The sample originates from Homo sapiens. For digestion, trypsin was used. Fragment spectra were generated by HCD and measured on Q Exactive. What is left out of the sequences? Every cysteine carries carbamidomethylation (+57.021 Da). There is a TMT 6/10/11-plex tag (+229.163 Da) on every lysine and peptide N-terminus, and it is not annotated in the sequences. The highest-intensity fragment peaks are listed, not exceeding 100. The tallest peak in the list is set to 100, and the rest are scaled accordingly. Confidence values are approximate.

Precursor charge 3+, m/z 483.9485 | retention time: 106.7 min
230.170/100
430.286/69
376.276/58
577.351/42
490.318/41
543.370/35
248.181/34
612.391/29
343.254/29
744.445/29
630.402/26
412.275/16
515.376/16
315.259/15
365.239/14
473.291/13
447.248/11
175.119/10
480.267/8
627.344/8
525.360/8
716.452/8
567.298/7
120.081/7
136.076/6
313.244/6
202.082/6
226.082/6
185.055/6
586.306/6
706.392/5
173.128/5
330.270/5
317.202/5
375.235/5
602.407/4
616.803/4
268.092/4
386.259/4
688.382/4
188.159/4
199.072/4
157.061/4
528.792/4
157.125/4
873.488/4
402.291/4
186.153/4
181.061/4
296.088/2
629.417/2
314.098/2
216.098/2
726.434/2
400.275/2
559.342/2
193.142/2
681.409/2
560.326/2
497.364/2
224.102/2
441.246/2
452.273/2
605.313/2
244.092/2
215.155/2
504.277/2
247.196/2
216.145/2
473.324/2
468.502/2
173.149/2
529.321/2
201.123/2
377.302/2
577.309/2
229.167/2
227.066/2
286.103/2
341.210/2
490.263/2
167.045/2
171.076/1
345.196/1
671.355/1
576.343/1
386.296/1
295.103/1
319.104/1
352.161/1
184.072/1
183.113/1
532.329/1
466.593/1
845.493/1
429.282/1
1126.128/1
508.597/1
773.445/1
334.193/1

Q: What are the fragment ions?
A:
y1 +K: 376.276
y2 +N: 490.318
y3 +S: 577.351
y4 +E: 706.392
b1 +I: 343.254
b2 +S: 430.286
b3 +L: 543.370
b4 +S: 630.402
b5 +N: 744.445
b6 +E: 873.488
y2-NH3: 473.291
y3-H2O: 559.342
y3-NH3: 560.326
y4-H2O: 688.382
b2-H2O: 412.275
b3-H2O: 525.360
b4-H2O: 612.391
b5-H2O: 726.434
a1: 315.259
a2: 402.291
a3: 515.376
a4: 602.407
a5: 716.452
a6: 845.493
internal-SL-CO: 173.128
internal-SL-H2O: 183.113
internal-SN-H2O: 184.072
internal-SL: 201.123
internal-SN: 202.082
internal-NE-CO: 216.098
internal-NE-H2O: 226.082
internal-NE: 244.092
tag ion: 230.170

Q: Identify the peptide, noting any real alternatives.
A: ISLSNESNK
P(correct): 0.99

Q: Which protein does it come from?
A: Glycogen phosphorylase, liver form (PYGL, P06737), residues 835 to 843.

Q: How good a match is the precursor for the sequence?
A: A theoretical m/z of 483.9486 puts the error at -0.3 ppm.

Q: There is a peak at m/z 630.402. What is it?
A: The identity of the m/z 630.402 peak is b4: the first 4 residues (ISLS), charge 1+.